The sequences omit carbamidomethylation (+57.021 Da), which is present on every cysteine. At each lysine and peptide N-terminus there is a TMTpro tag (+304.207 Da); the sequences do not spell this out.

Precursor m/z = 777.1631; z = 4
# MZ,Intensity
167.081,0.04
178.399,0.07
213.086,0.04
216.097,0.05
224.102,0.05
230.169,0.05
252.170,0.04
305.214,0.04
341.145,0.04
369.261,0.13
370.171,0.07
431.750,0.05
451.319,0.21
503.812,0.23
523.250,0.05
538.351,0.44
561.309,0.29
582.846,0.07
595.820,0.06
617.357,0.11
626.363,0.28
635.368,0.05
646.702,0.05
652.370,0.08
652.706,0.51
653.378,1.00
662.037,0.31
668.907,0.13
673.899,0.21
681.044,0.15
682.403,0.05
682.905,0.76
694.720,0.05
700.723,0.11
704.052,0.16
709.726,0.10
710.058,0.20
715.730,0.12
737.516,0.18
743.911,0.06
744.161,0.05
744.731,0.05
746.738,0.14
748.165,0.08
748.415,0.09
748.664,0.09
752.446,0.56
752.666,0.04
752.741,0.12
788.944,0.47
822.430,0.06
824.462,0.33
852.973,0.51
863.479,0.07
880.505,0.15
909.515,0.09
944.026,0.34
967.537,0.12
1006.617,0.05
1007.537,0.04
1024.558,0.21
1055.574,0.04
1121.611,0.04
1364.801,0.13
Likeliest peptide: KPGDASSLPDAGLS[Phospho]PGSQVDSK
Est. probability: 0.99
Elemental formula: C112[13C]21H221N28[15N]6O47P; Theoretical neutral mass: 3104.6213 Da; Explained intensity: 71%; Source protein: Unconventional myosin-IXb (MYO9B, Q13459); Position in protein: 1392-1413; Residues whose order the peaks leave open: P2-D4, A5-S6, P9-D10
Fragment annotation:
int. PD	213.086
int. SQ	216.097
cleaved tag	305.214
int. PGDA	341.145
b1^2+	369.261
int. PGSQ	370.171
y5-18^2+	431.750
y1	451.319
b4^2+	503.812
y2	538.351
y8^2+	561.309
b6^2+	582.846
y9-98^2+	595.820
b7-18^2+	617.357
b7^2+	626.363
y3-18	635.368
y3	653.378
b8-18^2+	673.899
b8^2+	682.905
b1	737.516
y4	752.446
prec-98^4+	752.666
b10^2+	788.944
y14-98^2+	822.430
b11^2+	824.462
b12^2+	852.973
y5-17	863.479
y5	880.505
b13^2+	909.515
b14-98^2+	944.026
y6	967.537
b4	1006.617
y7-17	1007.537
y7	1024.558
y8	1121.611
b8	1364.801

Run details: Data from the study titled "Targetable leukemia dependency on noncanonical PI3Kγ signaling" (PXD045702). This one is from Homo sapiens. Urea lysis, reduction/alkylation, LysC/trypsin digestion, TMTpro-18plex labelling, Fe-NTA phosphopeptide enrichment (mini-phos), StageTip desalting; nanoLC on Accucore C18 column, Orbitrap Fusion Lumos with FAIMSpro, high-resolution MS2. Sample details: extract: phosphopeptide enrichment (Fe-NTA). Protein cleavage by trypsin. Precursors were fragmented using HCD; instrument: Orbitrap Fusion Lumos.